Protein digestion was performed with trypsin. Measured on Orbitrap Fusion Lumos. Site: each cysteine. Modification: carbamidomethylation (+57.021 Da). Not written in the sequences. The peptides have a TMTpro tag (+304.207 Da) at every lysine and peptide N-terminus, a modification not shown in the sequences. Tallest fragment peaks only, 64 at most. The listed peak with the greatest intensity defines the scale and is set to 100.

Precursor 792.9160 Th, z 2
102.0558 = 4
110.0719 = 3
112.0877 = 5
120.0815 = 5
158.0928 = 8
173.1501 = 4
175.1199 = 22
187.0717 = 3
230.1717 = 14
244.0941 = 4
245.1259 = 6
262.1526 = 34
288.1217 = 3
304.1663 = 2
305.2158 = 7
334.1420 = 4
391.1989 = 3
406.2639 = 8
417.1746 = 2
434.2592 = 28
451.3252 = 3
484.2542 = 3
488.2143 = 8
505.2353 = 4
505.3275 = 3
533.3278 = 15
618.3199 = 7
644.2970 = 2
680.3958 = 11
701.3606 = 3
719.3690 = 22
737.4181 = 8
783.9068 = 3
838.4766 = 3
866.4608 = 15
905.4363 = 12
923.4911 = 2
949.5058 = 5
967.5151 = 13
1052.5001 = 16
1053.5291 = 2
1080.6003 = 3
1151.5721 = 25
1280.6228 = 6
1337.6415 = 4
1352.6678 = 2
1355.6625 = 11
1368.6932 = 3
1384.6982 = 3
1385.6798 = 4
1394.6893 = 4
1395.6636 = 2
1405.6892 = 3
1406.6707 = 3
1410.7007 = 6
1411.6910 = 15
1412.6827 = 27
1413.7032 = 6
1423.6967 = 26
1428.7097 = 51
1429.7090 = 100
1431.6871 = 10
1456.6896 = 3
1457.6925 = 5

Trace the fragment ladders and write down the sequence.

The precursor's neutral mass is 1583.817 Da, given m/z 792.9160 and charge 2+.

With water plus a proton (19.018) as the starting point, the y ladder from the C-terminus reads:
y1 175.1199: +156.1021 = R
y2 262.1526: +87.0327 = S
y3 391.1989: +129.0463 = E
y4 505.2353: +114.0364 = N
y5 618.3199: +113.0846 = L/I
y6 719.3690: +101.0491 = T
y? 905.4363: +186.0673 = a gap consistent with W, or A + D, or E + G
y? 1052.5001: +147.0638 = F
y? 1151.5721: +99.0720 = V
Beyond the last y ion, up to the whole peptide (MH+): 433.25 = E with the terminal +304.21

b series, N-terminal end first, starting from the mass of a proton (1.007):
b1 434.2592: +433.2519 = E with the terminal +304.21
b2 533.3278: +99.0686 = V
b3 680.3958: +147.0680 = F
b4 737.4181: +57.0223 = G
b5 866.4608: +129.0427 = E
b6 967.5151: +101.0543 = T
b7 1080.6003: +113.0852 = L/I
b? 1410.7007: +330.1004 = residues left unassigned
What remains between the final b ion and the whole peptide (MH+, less water)? 156.11 = R

Calculated mass 1583.812 Da; matched peptide EVFGETLNESR. Note that the steps do not separate L from I.

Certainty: 0.99
Fragment assignments: 102.0558 is immonium E; 112.0877 is immonium R-NH3; 120.0815 is immonium F; 158.0928 is y1-NH3; 175.1199 is y1; 187.0717 is int(GE); 244.0941 is int(NE); 245.1259 is y2-NH3; 262.1526 is y2; 288.1217 is int(GET); 304.1663 is int(VFG); 305.2158 is whole tag; 334.1420 is int(FGE); 391.1989 is y3; 406.2639 is a1; 434.2592 is b1; 488.2143 is y4-NH3; 505.2353 is y4; 505.3275 is a2; 533.3278 is b2; 618.3199 is y5; 680.3958 is b3; 701.3606 is y6-H2O; 719.3690 is y6; 737.4181 is b4; 783.9068 is precursor-H2O 2+; 866.4608 is b5; 905.4363 is y8; 949.5058 is b6-H2O; 967.5151 is b6; 1052.5001 is y9; 1080.6003 is b7; 1151.5721 is y10; 1410.7007 is b10